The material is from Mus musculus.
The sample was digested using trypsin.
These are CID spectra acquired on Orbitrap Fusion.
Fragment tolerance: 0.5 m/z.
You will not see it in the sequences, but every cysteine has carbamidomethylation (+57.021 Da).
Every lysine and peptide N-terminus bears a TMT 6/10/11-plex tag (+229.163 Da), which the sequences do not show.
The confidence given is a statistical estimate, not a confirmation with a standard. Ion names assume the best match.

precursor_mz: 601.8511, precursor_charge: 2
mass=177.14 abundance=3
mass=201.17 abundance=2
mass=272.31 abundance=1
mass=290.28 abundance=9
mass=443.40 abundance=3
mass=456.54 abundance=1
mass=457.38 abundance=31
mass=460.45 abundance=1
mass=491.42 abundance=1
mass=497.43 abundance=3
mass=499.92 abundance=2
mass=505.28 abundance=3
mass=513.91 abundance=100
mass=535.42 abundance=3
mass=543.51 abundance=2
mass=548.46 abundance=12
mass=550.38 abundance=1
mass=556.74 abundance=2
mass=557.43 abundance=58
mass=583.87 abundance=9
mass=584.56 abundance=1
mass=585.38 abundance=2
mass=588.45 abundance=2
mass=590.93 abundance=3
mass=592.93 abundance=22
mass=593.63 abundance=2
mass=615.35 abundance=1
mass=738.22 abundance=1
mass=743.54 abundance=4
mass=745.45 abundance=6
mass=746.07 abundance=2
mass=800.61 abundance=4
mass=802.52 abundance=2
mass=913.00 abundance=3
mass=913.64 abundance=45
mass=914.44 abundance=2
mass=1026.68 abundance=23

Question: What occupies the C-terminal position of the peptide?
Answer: The residue is alanine (A).

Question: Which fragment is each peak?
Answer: 177.14 is y2+ | 290.28 is y3+ | 497.43 is b3-NH3+ | 592.93 is parent-H2O++ | 743.54 is b5+ | 800.61 is b6+ | 913.64 is b7+ | 914.44 is b7+ 13C | 1026.68 is b8+

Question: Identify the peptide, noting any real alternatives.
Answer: LGNTQGIISA - 99%

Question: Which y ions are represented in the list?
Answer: y2 and y3.